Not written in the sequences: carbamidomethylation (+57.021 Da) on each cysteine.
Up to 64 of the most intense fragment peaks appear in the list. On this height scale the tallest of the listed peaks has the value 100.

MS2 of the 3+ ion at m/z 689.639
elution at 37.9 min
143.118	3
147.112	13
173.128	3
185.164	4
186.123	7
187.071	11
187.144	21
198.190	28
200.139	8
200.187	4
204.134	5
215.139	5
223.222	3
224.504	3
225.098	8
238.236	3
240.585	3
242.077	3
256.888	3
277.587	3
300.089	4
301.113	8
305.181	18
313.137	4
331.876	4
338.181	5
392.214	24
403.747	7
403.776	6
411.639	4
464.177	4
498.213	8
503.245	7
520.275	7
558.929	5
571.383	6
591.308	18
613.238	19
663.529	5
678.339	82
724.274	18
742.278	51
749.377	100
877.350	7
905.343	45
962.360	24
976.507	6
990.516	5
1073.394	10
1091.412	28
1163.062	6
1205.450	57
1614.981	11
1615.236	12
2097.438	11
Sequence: HSICDEYGENLASAQSTGK - very strong, 99%
Mods: only the fixed ones; Chemical formula: C84H131N25O34S; Calculated monoisotopic mass: 2065.9011 Da; Share of listed intensity explained: 76%; Bonds covered: 17 of 18; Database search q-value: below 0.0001
Fragment assignments: 147.112 [y1] | 204.134 [y2] | 305.181 [y3] | 392.214 [y4] | 520.275 [y5] | 591.308 [y6] | 678.339 [y7] | 749.377 [y8] | 976.507 [y10] | 225.098 [b2] | 338.181 [b3] | 498.213 [b4] | 613.238 [b5] | 742.278 [b6] | 905.343 [b7] | 962.360 [b8] | 1091.412 [b9] | 1205.450 [b10] | 186.123 [y2-H2O] | 503.245 [y5-NH3] | 724.274 [b6-H2O] | 1073.394 [b9-H2O] | 877.350 [a7] | 187.071 [internal-GE] | 301.113 [internal-GEN] | 464.177 [internal-YGEN]

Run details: The sample derives from Schistosoma mansoni. Reanalysis of shotgun proteomics data from dissected esophageal fragments of adult Schistosoma mansoni worms, aimed at characterising esophageal gland proteins (such as MEG proteins) as potential vaccine antigens. The original design compared esophageal fragments with the posterior male body as a reference proteome. Recorded for this sample: material: esophageal fragment of adult worm; time: adult, 45 days after mouse infection. For digestion, trypsin was used. Source instrument: Q Exactive HF.